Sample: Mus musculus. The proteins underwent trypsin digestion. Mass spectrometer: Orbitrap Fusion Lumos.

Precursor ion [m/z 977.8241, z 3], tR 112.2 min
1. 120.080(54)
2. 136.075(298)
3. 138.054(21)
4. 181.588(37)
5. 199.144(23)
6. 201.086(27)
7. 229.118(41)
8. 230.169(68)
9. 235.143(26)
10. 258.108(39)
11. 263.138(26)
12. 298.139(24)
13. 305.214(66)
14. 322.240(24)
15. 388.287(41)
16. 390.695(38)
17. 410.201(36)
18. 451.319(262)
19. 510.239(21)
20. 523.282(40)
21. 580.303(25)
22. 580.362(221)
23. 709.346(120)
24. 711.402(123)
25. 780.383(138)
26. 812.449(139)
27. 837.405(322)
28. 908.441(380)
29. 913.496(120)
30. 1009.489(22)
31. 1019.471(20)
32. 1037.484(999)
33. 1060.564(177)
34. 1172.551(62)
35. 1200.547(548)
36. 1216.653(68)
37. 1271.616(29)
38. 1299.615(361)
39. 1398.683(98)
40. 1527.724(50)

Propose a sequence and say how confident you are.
{"(+304.21)-W(+31.99)GEAGAEYVVESTGVFTTMEK(+304.21)": 0.90}

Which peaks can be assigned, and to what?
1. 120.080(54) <imm. F>
2. 136.075(298) <imm. Y>
3. 138.054(21) <n/a>
4. 181.588(37) <n/a>
5. 199.144(23) <int VV>
6. 201.086(27) <int EA>
7. 229.118(41) <int VE>
8. 230.169(68) <n/a>
9. 235.143(26) <int YV-CO>
10. 258.108(39) <int GEA>
11. 263.138(26) <int YV>
12. 298.139(24) <n/a>
13. 305.214(66) <intact tag>
14. 322.240(24) <n/a>
15. 388.287(41) <n/a>
16. 390.695(38) <n/a>
17. 410.201(36) <n/a>
18. 451.319(262) <y1>
19. 510.239(21) <n/a>
20. 523.282(40) <b1>
21. 580.303(25) <b2>
22. 580.362(221) <y2>
23. 709.346(120) <b3>
24. 711.402(123) <y3>
25. 780.383(138) <b4>
26. 812.449(139) <y4>
27. 837.405(322) <b5>
28. 908.441(380) <b6>
29. 913.496(120) <y5>
30. 1009.489(22) <a7>
31. 1019.471(20) <b7-H2O>
32. 1037.484(999) <b7>
33. 1060.564(177) <y6>
34. 1172.551(62) <a8>
35. 1200.547(548) <b8>
36. 1216.653(68) <y8>
37. 1271.616(29) <a9>
38. 1299.615(361) <b9>
39. 1398.683(98) <b10>
40. 1527.724(50) <b11>

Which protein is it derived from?
Glyceraldehyde-3-phosphate dehydrogenase (Gapdh, P16858), residues 85 to 105 (not unique: other genes encoding it, 2).

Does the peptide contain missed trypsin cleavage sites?
None were missed.

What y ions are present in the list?
y1, y2, y3, y4, y5, y6 and y8.

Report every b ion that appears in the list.
b1, b2, b3, b4, b5, b6, b7, b8, b9, b10 and b11.